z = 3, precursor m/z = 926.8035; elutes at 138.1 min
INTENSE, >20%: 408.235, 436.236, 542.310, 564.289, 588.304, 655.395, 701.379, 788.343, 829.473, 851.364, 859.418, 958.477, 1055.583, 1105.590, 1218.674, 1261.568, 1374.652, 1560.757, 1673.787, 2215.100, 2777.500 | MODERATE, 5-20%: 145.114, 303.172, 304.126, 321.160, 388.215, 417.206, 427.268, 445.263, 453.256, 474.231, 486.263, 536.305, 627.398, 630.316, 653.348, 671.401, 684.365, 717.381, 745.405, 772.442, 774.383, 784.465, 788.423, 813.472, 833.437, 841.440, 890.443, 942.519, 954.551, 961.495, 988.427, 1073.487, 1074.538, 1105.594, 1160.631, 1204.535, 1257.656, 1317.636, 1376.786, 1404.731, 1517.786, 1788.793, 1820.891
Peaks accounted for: 788.343 y6, 958.477 y8, 1073.487 y9, 1204.535 y10, 1261.568 y11, 1374.652 y12, 1673.787 y14, 1788.793 y15, 2215.100 y18, 436.236 b3, 564.289 b4, 1105.590 b8, 1218.674 b9, 1404.731 b10, 1820.891 b14, 321.160 y2-NH3, 1074.538 b18-NH3++, 408.235 a3, 542.310 PGK[iTRAQ4plex]D internal
Sequences that fit:
1. [iTRAQ4plex]-AGYQPGK[iTRAQ4plex]DIWLGMDVASSEFYR (very high, 99%)
Intensity explained: 49%
Bond coverage: 11 of 21
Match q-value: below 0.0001
Precursor neutral mass: 2777.389 Da
Stretches of unproven order: A1-Y3, P5-K7, V15-A16, S17-R22

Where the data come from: The sample originates from Acidithiobacillus ferrooxidans ATCC 53993. Sample conditions: strain: ATCC 53993; material: cells; itraq mix: control (114), adapted to 100 mM CdSO4 (115), 60 min shock in 75 mM CdSO4 (116). Protease: trypsin. MS/MS acquired on TripleTOF 5600.